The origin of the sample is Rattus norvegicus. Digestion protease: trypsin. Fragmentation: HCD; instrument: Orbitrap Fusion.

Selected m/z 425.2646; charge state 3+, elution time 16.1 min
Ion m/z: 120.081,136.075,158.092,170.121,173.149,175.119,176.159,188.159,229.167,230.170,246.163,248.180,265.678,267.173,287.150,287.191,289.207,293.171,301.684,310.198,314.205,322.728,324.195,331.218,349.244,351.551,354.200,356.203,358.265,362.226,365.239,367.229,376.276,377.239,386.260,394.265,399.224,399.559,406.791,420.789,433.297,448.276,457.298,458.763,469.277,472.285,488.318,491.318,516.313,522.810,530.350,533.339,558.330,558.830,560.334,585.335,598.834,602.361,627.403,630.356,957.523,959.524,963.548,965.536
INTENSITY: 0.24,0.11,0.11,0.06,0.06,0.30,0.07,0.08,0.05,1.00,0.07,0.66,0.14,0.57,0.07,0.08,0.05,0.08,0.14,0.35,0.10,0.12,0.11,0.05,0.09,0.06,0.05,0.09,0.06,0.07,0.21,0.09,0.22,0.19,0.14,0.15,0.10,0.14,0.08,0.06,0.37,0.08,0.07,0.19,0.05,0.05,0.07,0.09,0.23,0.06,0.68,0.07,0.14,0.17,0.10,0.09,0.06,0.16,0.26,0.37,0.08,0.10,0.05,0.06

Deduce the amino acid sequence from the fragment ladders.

Neutral precursor mass: 1272.772 Da, from m/z 425.2646 at charge 3+.

The y ions, taken from the C-terminus, build up from water plus a proton (19.018):
y1 376.276: +357.258 = K(+229.16)
y2 433.297: +57.021 = G
y3 530.350: +97.053 = P
y4 627.403: +97.053 = P
From the final y ion to the full peptide (MH+): 646.38 = an unread stretch

We read the b series from the N-terminus, starting from a proton (1.007):
b1 377.239: +376.232 = F with the terminal +229.16
b2 533.339: +156.100 = R

Given the precursor mass, the b ion at 533.339 and the y ion at 627.403 break bonds that are 114.04 apart: N

The matched peptide reads (+229.16)-FRNPPGK(+229.16) and has a calculated mass of 1272.771 Da.

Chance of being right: 99%
Assigned peaks: {"cleaved tag": 230.17, "y3": 530.35, "b2(2+)": 267.17, "b3-NH3": 630.36, "y2": 433.30, "y4": 627.40, "imm(F)": 120.08, "b2-NH3": 516.31, "y1": 376.28, "b1": 377.24, "y3(2+)": 265.68, "b3(2+)": 324.20, "y4(2+)": 314.21, "a1": 349.24, "b2": 533.34, "y1-H2O": 358.27}